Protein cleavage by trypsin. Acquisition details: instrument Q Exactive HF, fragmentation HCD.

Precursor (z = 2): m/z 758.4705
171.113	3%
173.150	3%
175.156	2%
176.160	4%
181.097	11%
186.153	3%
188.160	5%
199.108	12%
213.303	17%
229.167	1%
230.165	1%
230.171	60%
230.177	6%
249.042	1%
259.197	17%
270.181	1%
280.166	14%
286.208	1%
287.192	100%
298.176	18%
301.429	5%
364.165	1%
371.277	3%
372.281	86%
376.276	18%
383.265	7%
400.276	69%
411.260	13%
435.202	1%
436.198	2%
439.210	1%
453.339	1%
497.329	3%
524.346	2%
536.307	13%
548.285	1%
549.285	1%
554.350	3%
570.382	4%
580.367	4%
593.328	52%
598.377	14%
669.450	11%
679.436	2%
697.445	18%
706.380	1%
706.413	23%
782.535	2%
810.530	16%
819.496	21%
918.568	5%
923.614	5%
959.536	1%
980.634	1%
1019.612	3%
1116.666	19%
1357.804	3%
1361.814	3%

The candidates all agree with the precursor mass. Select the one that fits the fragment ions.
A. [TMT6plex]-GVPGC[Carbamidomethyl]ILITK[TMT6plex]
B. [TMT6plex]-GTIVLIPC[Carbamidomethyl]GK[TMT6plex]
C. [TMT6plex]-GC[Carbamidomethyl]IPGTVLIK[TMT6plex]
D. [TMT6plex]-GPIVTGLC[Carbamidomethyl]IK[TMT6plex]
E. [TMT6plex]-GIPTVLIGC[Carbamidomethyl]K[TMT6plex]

Choice E, [TMT6plex]-GIPTVLIGC[Carbamidomethyl]K[TMT6plex]. Matched b and y fragment ions: 2 for A, 4 for B, 2 for C, 6 for D and 16 for E.

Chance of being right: 0.99
Assigned peaks:
376.28: y1
536.31: y2
593.33: y3
706.41: y4
819.50: y5
918.57: y6
1019.61: y7
1116.67: y8
287.19: b1
400.28: b2
497.33: b3
598.38: b4
697.45: b5
810.53: b6
923.61: b7
980.63: b8
580.37: b4-H2O
679.44: b5-H2O
259.20: a1
372.28: a2
570.38: a4
669.45: a5
782.54: a6
171.11: IG internal
181.10: PT-H2O internal
199.11: PT internal
280.17: PTV-H2O internal
298.18: PTV internal
383.27: VLIG internal
411.26: IPTV internal
524.35: PTVLI internal
230.17: whole tag